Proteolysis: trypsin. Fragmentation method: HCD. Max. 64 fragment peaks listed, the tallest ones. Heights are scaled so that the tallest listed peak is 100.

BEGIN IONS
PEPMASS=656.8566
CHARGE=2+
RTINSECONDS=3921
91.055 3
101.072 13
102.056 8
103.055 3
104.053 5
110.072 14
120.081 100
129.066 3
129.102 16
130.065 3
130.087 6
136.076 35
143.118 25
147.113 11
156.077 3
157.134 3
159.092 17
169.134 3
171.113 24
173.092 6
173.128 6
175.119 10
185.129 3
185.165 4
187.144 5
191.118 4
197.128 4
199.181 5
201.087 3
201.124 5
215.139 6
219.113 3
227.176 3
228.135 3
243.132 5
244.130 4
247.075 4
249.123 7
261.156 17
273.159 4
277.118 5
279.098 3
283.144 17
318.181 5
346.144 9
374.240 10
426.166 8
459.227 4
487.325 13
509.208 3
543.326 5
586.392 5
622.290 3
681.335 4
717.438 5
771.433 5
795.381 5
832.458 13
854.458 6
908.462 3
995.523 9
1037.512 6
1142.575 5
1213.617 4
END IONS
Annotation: y1+ +K = 147.113, y2+ +N = 261.156, y3+ +L = 374.240, y4+ +L = 487.325, y5+ +V = 586.392, y6+ +M = 717.438, y7+ +D = 832.458, y8+ +Y = 995.523, y10+ +AF = 1213.617, b2+ +VA = 171.113, b3+ +F = 318.181, y1-H2O+ = 129.102, y1-NH3+ = 130.087, y2-NH3+ = 244.130, a2+ = 143.118, int(AF-CO) = 191.118, int(LL-CO) = 199.181, int(AF) = 219.113, int(LL) = 227.176, int(LN) = 228.135, int(DM) = 247.075, int(YD) = 279.098, int(DMV) = 346.144, int(FYD) = 426.166, int(DMVL) = 459.227, int(YDMV) = 509.208, immonium M = 104.053, immonium F = 120.081, immonium Y = 136.076
Peptide call: VAFYDMVLLNK, probability 99%
Formula: C62H97N13O16S
Calculated monoisotopic mass: 1311.6897 Da
Bond coverage: 10 of 10
Residues whose order the peaks leave open: none
Probable co-eluting peptide: FEELNMDLFR (2+), giving y1+ = 175.119, b2+ = 277.118, y5+ = 681.335, y6+ = 795.381, y7+ = 908.462, y8+ = 1037.512